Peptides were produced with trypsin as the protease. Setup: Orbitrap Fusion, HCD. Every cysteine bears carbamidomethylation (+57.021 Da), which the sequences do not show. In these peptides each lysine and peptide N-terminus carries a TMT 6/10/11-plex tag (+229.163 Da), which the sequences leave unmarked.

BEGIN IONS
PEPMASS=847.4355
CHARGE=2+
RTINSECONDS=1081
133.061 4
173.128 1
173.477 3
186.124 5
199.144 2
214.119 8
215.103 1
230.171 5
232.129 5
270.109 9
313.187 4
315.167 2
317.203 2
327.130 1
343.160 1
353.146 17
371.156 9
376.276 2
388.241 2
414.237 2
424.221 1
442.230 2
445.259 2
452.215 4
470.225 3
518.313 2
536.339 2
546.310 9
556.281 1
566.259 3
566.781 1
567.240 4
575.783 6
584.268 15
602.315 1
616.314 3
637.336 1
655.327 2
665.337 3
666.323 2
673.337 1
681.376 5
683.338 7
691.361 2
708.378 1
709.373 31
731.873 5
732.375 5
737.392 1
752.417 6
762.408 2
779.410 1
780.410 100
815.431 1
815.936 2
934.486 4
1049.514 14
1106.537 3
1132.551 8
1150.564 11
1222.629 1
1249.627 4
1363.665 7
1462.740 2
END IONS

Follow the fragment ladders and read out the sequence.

The precursor, m/z 847.4355 with charge state 2+, has neutral mass 1692.856 Da.

The b ions, taken from the N-terminus, build up from a proton (1.007):
b1 317.203: +316.196 = S with the terminal +229.16
b2 388.241: +71.038 = A
b3 445.259: +57.018 = G
b4 546.310: +101.051 = T
b5 709.373: +163.063 = Y
b6 780.410: +71.037 = A
b8 934.486: +154.076 = possibly G + P
b9 1049.514: +115.028 = D
b10 1150.564: +101.050 = T
b11 1249.627: +99.063 = V
b12 1363.665: +114.038 = N
b13 1462.740: +99.075 = V
From the final b ion to the whole peptide (MH+ minus water): 213.11 = possibly G + R, or N + V

Putting the steps together: SAGTYA<154.076>DTVNV<213.11>. This is not a full sequence.

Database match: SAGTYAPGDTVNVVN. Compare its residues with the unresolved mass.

The gap of 154.076 is PG, calculated 154.074.
The gap of 213.11 is VN, calculated 213.111.
The peptide's calculated mass is 1692.852 Da.

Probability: 0.99
Explained peaks: 133.061 = y1 | 232.129 = y2 | 317.203 = b1 | 388.241 = b2 | 445.259 = b3 | 546.310 = b4 | 709.373 = b5 | 780.410 = b6 | 934.486 = b8 | 1049.514 = b9 | 1150.564 = b10 | 1249.627 = b11 | 1363.665 = b12 | 1462.740 = b13 | 214.119 = y2-H2O | 215.103 = y2-NH3 | 313.187 = y3-H2O | 691.361 = b5-H2O | 1132.551 = b10-H2O | 518.313 = a4 | 681.376 = a5 | 752.417 = a6 | 199.144 = int VV | 270.109 = int PGD | 315.167 = int TVN | 371.156 = int PGDT | 414.237 = int TVNV | 470.225 = int PGDTV | 584.268 = int PGDTVN | 230.171 = cleaved tag